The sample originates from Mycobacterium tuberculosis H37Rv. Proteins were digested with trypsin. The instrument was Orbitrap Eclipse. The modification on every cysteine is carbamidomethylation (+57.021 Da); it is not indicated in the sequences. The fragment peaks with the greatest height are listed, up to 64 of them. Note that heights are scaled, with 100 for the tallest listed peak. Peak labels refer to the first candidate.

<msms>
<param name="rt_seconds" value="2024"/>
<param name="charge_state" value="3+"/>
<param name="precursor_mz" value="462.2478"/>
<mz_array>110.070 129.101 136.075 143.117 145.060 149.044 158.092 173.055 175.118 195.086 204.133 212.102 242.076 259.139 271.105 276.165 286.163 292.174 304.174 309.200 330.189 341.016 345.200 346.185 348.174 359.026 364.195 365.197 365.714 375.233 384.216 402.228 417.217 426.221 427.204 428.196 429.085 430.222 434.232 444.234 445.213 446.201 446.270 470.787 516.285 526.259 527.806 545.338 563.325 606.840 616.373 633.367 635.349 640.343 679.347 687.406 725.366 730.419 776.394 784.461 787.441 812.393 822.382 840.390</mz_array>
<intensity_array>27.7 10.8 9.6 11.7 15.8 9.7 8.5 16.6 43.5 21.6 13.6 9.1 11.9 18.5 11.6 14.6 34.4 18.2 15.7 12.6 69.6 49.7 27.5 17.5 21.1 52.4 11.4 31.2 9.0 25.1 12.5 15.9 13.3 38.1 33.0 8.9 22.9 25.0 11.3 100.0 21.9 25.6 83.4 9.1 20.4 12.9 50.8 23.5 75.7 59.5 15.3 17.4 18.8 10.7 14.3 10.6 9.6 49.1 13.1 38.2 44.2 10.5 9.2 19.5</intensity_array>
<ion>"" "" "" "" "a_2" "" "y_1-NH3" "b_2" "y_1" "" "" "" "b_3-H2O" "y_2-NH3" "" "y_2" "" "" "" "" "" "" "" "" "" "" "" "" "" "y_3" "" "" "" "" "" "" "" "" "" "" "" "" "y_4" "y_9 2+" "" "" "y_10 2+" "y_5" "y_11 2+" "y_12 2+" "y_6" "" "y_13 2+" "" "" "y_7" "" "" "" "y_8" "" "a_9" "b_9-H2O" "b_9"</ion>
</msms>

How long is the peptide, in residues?
The peptide has 14 residues.

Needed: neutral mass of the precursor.
Mass (neutral) 1383.722 Da, computed as (m/z − 1.00728) × 3.

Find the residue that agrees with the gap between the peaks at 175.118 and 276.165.
Here the gap is 101.047, a match for threonine (T) with its residue mass of 101.048.

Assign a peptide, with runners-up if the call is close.
DGSANRPAAVAVTR
Match confidence: secure, 99%